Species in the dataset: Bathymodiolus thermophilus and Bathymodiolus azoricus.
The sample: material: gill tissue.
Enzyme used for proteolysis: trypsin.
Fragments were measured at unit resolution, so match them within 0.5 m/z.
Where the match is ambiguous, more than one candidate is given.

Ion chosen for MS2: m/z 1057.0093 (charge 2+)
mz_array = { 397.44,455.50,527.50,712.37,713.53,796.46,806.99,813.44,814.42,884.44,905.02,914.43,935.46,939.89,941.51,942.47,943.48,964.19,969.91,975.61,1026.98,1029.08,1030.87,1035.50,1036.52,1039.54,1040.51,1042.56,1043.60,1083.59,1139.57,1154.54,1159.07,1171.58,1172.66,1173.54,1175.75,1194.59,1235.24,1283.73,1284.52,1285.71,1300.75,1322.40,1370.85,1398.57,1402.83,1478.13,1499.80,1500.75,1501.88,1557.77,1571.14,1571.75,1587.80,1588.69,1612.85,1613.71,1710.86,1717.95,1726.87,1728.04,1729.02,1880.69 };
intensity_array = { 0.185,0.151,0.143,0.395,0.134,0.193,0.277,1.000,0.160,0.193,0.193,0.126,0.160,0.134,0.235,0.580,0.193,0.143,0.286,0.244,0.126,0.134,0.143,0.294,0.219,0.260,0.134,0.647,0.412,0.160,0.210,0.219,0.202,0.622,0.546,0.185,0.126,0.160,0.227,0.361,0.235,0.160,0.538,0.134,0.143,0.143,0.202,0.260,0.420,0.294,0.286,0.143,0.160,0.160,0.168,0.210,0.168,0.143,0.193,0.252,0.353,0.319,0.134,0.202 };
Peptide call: DATVNITNLETGATWEYSK 99%
Modified residues: none
Theoretical neutral mass: 2112.0011 Da
Mass error: +1.4 ppm
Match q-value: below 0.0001
Order not shown by the fragments: D1-A2, T3-V4, N8-L9, E16-K19
Ion assignments: {"712.37": "y(5)", "813.44": "y(6)", "884.44": "y(7)", "941.51": "y(8)", "1042.56": "y(9)", "1171.58": "y(10)", "1398.57": "y(12)", "1499.80": "y(13)", "1612.85": "y(14)", "806.99": "y(14)^2", "1726.87": "y(15)", "964.19": "y(17)^2", "942.47": "b(9)", "1300.75": "b(13)", "1587.80": "b(15)", "796.46": "y(6)-NH3", "1154.54": "y(10)-NH3 or b(11)-H2O", "713.53": "y(5) M+1", "814.42": "y(6) M+1", "943.48": "b(9) M+1", "1043.60": "y(9) M+1", "1500.75": "y(13) M+1", "1613.71": "y(14) M+1", "1728.04": "y(15) M+1"}